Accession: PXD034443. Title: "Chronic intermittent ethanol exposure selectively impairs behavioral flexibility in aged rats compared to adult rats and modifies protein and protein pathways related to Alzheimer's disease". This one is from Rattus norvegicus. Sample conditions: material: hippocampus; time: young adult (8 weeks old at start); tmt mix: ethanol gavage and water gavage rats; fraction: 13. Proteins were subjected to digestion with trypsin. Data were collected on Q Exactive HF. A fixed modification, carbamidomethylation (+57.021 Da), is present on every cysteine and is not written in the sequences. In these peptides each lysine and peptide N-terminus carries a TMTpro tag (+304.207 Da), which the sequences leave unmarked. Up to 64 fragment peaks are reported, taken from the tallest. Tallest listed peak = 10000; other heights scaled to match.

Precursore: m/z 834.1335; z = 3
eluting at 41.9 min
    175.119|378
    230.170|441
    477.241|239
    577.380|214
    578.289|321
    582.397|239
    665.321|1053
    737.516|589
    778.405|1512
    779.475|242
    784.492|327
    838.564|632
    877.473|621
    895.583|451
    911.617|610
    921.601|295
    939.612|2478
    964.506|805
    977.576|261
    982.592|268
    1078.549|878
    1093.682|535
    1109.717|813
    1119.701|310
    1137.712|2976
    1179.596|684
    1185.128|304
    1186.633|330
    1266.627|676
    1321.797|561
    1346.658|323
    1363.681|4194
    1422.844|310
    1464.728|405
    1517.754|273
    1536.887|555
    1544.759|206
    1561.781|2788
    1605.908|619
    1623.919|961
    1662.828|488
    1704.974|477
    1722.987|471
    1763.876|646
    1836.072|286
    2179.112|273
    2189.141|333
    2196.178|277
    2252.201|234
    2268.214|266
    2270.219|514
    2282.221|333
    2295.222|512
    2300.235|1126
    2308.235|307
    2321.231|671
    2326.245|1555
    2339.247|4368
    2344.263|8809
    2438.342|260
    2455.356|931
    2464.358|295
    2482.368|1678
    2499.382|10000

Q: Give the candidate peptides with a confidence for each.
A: KTTPTPSTNSVLSTSTNR - 99%

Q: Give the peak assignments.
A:
- 1363.681: y(13)
- 1137.712: b(5)
- 1561.781: y(15)
- 939.612: b(3)
- 778.405: y(7)
- 665.321: y(6)
- 1623.919: b(10)
- 1078.549: y(10)
- 1109.717: a(5)
- 964.506: y(9)
- 1179.596: y(11)
- 1266.627: y(12)
- 1763.876: y(17)
- 838.564: b(2)
- 877.473: y(8)
- 1605.908: b(10)-H2O
- 911.617: a(3)
- 737.516: b(1)
- 1321.797: b(7)
- 1536.887: b(9)
- 1662.828: y(16)
- 1704.974: b(11)-H2O
- 1722.987: b(11)
- 1464.728: y(14)
- 175.119: y(1)
- 1346.658: y(13)-NH3
- 578.289: y(5)
- 1119.701: b(5)-H2O
- 1422.844: b(8)
- 921.601: b(3)-H2O
- 1836.072: b(12)
- 477.241: y(4)
- 1544.759: y(15)-NH3